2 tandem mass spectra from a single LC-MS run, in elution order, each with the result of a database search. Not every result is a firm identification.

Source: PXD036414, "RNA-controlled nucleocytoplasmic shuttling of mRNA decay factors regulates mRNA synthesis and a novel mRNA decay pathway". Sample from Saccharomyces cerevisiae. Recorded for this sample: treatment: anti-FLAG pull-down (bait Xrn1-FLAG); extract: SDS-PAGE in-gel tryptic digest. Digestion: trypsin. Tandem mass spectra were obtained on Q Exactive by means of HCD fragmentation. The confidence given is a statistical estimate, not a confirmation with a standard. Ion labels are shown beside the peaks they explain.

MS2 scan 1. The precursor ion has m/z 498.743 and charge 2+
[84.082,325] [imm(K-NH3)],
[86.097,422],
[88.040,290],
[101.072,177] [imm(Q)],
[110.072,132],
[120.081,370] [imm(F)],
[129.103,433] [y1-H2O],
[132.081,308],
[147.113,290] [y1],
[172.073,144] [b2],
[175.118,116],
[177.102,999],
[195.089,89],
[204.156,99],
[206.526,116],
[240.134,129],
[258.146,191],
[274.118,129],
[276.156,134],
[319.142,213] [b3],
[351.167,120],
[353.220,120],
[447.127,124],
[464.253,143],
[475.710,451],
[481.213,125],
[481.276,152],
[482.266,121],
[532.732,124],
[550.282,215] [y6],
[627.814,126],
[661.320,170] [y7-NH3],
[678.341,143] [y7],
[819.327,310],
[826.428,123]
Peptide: NGFQTGSASK - likely, 80%

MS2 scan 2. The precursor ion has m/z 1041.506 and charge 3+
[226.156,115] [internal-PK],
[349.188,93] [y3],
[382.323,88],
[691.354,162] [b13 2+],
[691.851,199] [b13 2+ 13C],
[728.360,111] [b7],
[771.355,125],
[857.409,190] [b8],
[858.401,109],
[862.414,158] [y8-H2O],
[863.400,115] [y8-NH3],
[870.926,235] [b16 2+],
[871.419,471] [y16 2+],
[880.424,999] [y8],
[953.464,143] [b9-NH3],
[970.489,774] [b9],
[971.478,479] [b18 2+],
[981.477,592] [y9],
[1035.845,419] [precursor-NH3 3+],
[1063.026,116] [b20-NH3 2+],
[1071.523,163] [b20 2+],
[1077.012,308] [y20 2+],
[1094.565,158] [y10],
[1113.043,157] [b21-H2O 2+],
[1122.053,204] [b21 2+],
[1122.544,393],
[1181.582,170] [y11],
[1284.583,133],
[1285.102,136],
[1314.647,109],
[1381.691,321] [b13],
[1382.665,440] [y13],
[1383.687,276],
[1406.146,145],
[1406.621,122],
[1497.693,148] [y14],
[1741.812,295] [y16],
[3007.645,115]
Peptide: KAIENGDEIPKGEPFDSNSITPGTEFMAK - very likely, 90%